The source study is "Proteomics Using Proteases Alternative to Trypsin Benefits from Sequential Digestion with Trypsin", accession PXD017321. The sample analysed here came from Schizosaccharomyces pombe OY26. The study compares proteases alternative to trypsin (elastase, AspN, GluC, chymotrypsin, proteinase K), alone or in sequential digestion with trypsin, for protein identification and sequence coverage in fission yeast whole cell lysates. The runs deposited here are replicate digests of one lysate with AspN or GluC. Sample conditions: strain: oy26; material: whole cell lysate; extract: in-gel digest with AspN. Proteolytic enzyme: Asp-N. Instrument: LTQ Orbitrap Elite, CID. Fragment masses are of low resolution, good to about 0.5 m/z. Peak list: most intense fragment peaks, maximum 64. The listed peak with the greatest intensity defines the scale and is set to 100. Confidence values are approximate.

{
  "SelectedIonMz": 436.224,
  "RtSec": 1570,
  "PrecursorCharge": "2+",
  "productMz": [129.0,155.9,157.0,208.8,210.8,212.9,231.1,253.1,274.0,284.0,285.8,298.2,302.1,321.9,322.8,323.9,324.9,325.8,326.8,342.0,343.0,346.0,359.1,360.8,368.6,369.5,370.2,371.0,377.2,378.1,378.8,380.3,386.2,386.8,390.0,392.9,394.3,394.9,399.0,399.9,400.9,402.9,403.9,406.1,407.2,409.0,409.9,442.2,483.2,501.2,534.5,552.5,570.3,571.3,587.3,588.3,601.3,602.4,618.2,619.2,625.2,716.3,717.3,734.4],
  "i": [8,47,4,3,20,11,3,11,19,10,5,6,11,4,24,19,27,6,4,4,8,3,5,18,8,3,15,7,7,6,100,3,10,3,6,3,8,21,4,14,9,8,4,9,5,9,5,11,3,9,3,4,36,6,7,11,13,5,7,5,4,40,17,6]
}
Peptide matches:
1) DWKASKH: confident, 99%
Modifications: none | Formula: C39H58N12O11 | Matched intensity: 43% | Cleavages seen: 6 of 6 | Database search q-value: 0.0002 | Taxon: Schizosaccharomyces pombe | Observed mass: 870.433 Da | Order not shown by the fragments: none
Fragment ions: y1 at 155.9; a2 at 274.0; b2-H2O or y2 at 284.0; b2 at 302.1; y6++ at 378.8; y4 at 442.2; b4-H2O at 483.2; b4 at 501.2; y5 at 570.3; b5 at 588.3; b6 at 716.3; b6 isotope at 717.3